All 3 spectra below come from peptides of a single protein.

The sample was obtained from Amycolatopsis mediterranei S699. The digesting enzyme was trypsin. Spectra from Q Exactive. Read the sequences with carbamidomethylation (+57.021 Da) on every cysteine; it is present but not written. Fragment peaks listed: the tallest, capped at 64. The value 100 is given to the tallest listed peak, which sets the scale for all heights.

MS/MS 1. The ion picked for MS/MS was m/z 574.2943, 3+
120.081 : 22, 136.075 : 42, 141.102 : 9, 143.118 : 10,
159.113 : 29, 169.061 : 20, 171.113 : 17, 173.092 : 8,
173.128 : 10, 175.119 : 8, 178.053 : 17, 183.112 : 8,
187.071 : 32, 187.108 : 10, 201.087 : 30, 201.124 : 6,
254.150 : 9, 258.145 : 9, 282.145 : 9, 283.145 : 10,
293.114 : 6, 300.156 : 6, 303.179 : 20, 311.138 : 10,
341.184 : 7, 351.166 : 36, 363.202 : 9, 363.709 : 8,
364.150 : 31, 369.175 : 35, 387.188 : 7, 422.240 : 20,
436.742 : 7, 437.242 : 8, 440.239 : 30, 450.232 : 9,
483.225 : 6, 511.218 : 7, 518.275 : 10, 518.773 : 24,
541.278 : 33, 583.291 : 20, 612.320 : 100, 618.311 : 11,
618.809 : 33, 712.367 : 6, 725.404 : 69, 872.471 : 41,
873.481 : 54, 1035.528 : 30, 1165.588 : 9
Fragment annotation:
175.119  y1 +R
303.179  y3 +GA
440.239  y4 +H
541.278  y5 +T
612.320  y6 +A
725.404  y7 +I
363.202  y7 2+
872.471  y8 +F
436.742  y8 2+
1035.528  y9 +Y
518.275  y9 2+
618.311  y11 2+ +AE
187.071  b2 +EG
300.156  b3 +L
387.188  b4 +S
169.061  b2-H2O
282.145  b3-H2O
369.175  b4-H2O
143.118  internal-GL-CO
159.113  internal-SV-CO
171.113  internal-GL
173.092  internal-AT
173.128  internal-LS-CO
183.112  internal-LS-H2O
187.108  internal-SV
201.087  internal-AE
201.124  internal-LS
258.145  internal-GLS
283.145  internal-YF-CO
293.114  internal-EY
311.138  internal-YF
364.150  internal-AEY
511.218  internal-AEYF
120.081  imm F
136.075  imm Y
Potential peptides:
1) EGLSVAEYFIATHGAR (99%)

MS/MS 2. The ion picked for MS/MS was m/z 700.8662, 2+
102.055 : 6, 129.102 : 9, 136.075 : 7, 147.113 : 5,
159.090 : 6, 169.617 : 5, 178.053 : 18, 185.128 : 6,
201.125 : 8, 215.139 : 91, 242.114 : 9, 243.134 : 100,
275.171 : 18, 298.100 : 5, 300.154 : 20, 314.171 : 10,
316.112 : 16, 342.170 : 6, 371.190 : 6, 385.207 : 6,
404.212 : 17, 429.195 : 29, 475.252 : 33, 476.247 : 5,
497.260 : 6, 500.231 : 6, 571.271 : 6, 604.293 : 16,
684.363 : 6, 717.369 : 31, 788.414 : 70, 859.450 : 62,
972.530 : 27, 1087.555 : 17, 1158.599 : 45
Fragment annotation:
147.113  y1 +K
275.171  y3 +GA
404.212  y4 +E
475.252  y5 +A
604.293  y6 +E
788.414  y8 +AL
859.450  y9 +A
972.530  y10 +L
1087.555  y11 +D
1158.599  y12 +A
243.134  b2 +LE
314.171  b3 +A
429.195  b4 +D
129.102  y1-H2O
201.125  y2-NH3
215.139  a2
185.128  internal-LA
300.154  internal-ADL
316.112  internal-EAD
371.190  internal-ADLA
385.207  internal-AALE
102.055  imm E
Potential peptides:
1) LEADLAALEAEGAK (99%)

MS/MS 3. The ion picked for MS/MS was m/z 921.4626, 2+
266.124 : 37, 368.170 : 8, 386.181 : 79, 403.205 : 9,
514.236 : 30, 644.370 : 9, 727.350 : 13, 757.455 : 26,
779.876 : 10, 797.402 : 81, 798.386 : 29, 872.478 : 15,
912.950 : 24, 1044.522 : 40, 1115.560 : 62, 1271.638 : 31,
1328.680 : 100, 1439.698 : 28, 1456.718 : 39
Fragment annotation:
644.370  y6
757.455  y7 +I
872.478  y8 +D
1044.522  y10 +GD
1115.560  y11 +A
1271.638  y13 +GV
1328.680  y14 +G
1456.718  y15 +Q
797.402  y16 2+ +H
386.181  b3 +TFH
514.236  b4 +Q
727.350  b7 +GGV
798.386  b8 +A
1439.698  y15-NH3
368.170  b3-H2O
912.950  parent-NH3 2+
266.124  internal-HQ
Potential peptides:
1) TFHQGGVAGDDITTGLPR (99%)

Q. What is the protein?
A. DNA-directed RNA polymerase subunit beta' (rpoC, A0A9R0U633).

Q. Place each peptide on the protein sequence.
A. LEADLAALEAEGAK (177-190), EGLSVAEYFIATHGAR (831-846), TFHQGGVAGDDITTGLPR (1003-1020).

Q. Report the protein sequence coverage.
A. Coverage 4% (48/1303 residues).